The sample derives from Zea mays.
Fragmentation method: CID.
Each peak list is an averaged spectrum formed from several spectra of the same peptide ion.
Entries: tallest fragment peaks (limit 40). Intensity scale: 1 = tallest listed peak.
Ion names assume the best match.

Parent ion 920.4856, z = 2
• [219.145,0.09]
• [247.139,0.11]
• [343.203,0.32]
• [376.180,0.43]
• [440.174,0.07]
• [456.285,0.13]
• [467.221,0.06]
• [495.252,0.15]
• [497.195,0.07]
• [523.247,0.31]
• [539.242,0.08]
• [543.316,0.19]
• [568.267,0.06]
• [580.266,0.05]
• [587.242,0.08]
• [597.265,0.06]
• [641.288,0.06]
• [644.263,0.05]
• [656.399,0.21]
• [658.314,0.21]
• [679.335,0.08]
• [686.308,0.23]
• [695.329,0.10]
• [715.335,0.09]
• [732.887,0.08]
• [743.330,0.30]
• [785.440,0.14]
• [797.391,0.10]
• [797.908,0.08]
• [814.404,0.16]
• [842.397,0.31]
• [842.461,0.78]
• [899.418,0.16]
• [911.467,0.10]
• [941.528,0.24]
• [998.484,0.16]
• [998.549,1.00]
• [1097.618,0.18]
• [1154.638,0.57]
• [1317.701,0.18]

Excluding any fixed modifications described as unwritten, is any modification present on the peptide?
No modification to report.

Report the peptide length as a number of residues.
17 amino acid residues.

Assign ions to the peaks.
y3 = 343.203 | y4 = 456.285 | y5 = 543.316 | y6 = 656.399 | y7 = 785.440 | y8 = 842.461 | y9 = 941.528 | y10 = 998.549 | y11 = 1097.618 | y12 = 1154.638 | y13 = 1317.701 | y14^2 = 732.887 | b2 = 247.139 | b3 = 376.180 | b4 = 523.247 | b5 = 686.308 | b6 = 743.330 | b7 = 842.397 | b8 = 899.418 | b9 = 998.484 | a2 = 219.145 | a4 = 495.252 | a5 = 658.314 | a6 = 715.335 | a7 = 814.404 | prec-H2O^2 = 911.467 | int. EFY = 440.174 | int. FYGV = 467.221 | int. EFYG = 497.195 | int. VEFY = 539.242

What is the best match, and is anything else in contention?
FVEFYGVGVGELSLPAR
P(correct): 0.99

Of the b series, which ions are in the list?
b2, b3, b4, b5, b6, b7, b8 and b9.

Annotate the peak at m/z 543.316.
Ion: y5. m/z: 543.316. Corresponds to the last 5 residues (SLPAR), charge 1+.

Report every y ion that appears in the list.
y3, y4, y5, y6, y7, y8, y9, y10, y11, y12, y13 and y14.

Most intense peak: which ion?
m/z 998.549 is assigned as y10, that is, the last 10 residues (GVGELSLPAR), charge 1+.